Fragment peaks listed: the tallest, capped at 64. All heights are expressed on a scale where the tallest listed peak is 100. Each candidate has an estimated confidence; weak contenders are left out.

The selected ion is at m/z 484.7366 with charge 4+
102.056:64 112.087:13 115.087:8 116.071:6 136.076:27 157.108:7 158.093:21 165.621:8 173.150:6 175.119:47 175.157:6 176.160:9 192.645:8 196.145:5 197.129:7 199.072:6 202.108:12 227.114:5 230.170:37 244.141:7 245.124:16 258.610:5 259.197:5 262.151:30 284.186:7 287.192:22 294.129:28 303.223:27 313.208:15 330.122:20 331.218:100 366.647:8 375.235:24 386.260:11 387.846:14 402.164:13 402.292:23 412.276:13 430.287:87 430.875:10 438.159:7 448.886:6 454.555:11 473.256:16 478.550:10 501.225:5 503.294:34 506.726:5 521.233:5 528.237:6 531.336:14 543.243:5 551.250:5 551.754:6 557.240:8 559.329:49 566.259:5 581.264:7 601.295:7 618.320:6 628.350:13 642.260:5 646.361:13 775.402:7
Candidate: [TMT6plex]-TVESEAASYLDQISR with a calcium ion in place of two protons (+37.947 Da) (unlocalised) [0.90]
From protein: Proteasome activator complex subunit 3 (Psme3, P61290)
Location: 167-181
Protein's organism: Mus musculus
Annotated peaks: b1 = 331.22 | b2 = 430.29 | Imm-E = 102.06 | b3 = 559.33 | y1 = 175.12 | tag ion = 230.17 | y4 = 503.29 | y2 = 262.15 | a1 = 303.22 | Imm-Y = 136.08 | y3 = 375.24 | a2 = 402.29 | y1-NH3 = 158.09 | y2-NH3 = 245.12 | a3 = 531.34 | b4 = 646.36 | b4-H2O = 628.35 | Imm-R-NH3 = 112.09 | b2-H2O = 412.28 | b5 = 775.40 | y10^2+ = 581.26 | y1-H2O = 157.11 | y2-H2O = 244.14 | y8-H2O^2+ = 501.23

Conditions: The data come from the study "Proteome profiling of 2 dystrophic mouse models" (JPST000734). The sample was obtained from Mus musculus. Sample details: strain: C57BL/6 background; material: tibialis anterior muscle; health: mixed: healthy and Duchenne muscular dystrophy models; multiplexed genotypes: wild type, mdx, mdx52 (3 mice each); fraction: IEF fraction 22. Enzyme used for proteolysis: trypsin. Acquired on Q Exactive with HCD.